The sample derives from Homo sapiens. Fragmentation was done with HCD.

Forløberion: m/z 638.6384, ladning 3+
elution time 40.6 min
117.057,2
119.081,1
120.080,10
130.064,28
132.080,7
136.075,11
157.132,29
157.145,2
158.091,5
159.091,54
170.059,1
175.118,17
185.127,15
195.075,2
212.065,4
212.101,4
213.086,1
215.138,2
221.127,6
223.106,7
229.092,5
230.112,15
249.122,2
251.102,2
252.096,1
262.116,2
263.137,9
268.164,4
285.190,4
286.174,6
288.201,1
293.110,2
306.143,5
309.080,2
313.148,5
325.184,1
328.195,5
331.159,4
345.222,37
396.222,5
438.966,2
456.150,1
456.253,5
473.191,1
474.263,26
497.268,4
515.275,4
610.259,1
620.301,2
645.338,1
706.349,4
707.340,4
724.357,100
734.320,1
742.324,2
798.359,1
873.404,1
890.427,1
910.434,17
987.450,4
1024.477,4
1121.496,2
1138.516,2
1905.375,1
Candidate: ALTQTFNNNWSYEGLR
Confidence: 0.99
Modified residues: none | Explained intensity: 83% | Source protein: Fasciculation and elongation protein zeta-1 (FEZ1, Q99689)
Fragment matches:
- 175.118: y1
- 288.201: y2
- 345.222: y3
- 474.263: y4
- 724.357: y6
- 910.434: y7
- 1024.477: y8
- 1138.516: y9
- 185.127: b2
- 286.174: b3
- 515.275: b5
- 890.427: b8
- 158.091: y1-NH3
- 328.195: y3-NH3
- 456.253: y4-H2O
- 620.301: y5-NH3
- 706.349: y6-H2O
- 1121.496: y9-NH3
- 742.324: y12-NH3 2+
- 268.164: b3-H2O
- 396.222: b4-H2O
- 497.268: b5-H2O
- 873.404: b8-NH3
- 987.450: b9-NH3
- 157.132: a2
- 212.101: int(TQ-H2O)
- 215.138: int(LT)
- 221.127: int(TF-CO)
- 223.106: int(SY-CO)
- 229.092: int(NN)
- 230.112: int(TQ)
- 249.122: int(TF)
- 251.102: int(SY)
- 262.116: int(FN)
- 293.110: int(YE)
- 313.148: int(TQT-H2O)
- 331.159: int(TQT)
- 120.080: immonium F
- 136.075: immonium Y
- 159.091: immonium W